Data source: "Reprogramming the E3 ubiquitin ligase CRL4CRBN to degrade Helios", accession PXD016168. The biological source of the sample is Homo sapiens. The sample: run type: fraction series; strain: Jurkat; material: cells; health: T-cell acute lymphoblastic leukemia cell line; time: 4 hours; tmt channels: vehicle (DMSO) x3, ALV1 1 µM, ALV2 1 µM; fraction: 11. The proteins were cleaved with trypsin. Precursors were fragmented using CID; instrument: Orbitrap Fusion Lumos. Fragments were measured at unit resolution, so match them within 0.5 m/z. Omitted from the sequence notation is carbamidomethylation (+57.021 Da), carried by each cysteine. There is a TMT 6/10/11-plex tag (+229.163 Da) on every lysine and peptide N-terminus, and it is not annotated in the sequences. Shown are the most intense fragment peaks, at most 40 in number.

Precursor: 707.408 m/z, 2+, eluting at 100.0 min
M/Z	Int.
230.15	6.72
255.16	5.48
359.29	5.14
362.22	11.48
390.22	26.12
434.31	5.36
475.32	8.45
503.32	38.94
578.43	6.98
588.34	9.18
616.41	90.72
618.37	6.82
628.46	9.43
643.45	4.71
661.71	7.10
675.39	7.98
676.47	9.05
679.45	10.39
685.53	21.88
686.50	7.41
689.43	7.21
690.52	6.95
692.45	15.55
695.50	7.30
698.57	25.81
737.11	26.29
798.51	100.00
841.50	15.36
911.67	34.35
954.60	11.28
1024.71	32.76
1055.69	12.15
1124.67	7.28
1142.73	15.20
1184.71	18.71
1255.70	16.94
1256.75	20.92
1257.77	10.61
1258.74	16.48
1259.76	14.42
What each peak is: 359.29 y3 +SPR, 798.51 y7, 911.67 y8 +L, 1024.71 y9 +L, 390.22 b1 +C, 503.32 b2 +L, 616.41 b3 +L, 841.50 b5 +PQ, 954.60 b6 +L, 1055.69 b7 +T, 1142.73 b8 +S, 255.16 y2-NH3, 695.50 b4-H2O, 1124.67 b8-H2O, 362.22 a1, 475.32 a2, 588.34 a3, 685.53 a4, 698.57 precursor-H2O++
Leading candidate: CLLPQLTSPR
Estimated probability: 0.99
Modified residues: only the fixed ones | Share of listed intensity explained: 67% | Backbone bonds with an ion: 7 of 9 | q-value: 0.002 | Species: Homo sapiens